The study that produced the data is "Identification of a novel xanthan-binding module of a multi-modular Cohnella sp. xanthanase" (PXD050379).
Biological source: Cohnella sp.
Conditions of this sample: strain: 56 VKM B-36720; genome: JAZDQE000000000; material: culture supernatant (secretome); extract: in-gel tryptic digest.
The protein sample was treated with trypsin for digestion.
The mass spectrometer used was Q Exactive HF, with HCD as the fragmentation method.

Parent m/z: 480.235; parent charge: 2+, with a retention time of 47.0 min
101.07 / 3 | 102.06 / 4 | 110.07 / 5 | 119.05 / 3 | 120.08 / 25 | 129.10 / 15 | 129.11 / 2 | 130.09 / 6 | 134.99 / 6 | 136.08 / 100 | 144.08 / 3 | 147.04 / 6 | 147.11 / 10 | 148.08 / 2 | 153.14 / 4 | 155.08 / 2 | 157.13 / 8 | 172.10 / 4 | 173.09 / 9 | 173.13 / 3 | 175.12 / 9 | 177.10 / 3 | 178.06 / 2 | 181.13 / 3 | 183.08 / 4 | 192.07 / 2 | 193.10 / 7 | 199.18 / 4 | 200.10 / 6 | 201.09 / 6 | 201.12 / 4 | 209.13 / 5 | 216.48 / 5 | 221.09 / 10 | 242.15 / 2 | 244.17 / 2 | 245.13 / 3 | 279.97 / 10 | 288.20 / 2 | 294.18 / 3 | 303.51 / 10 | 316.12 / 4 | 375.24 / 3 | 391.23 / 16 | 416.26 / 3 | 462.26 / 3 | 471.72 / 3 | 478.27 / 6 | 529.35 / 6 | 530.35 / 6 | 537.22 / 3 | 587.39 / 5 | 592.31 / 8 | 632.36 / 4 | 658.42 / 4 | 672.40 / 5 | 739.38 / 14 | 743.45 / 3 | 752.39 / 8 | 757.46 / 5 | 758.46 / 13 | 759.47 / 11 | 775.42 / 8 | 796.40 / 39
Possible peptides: {"YGFNSPFK": "high, 99%"}
PTMs: none
Elemental formula: C47H62N10O12
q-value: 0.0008
From protein: SPFH domain-containing protein (KB449_36050, A0ABT6TU78)
Residues: 84-91
Residues whose order the peaks leave open: none
Marked peaks:
mz,ion
120.08,imm. F
129.10,y1-H2O+
130.09,y1-NH3+
136.08,imm. Y
147.11,y1+
193.10,a2+
221.09,b2+
245.13,PF internal
294.18,y2+
391.23,y3+
471.72,parent-NH3++
478.27,y4+
592.31,y5+
739.38,y6+
796.40,y7+
Looks chimeric with: AEDILQIR, charge 2, m/z 479.27; its peaks: y1+ 175.12, b2+ 201.09, y2+ 288.20, b3+ 316.12, y3+ 416.26, y4+ 529.35, y6+ 757.46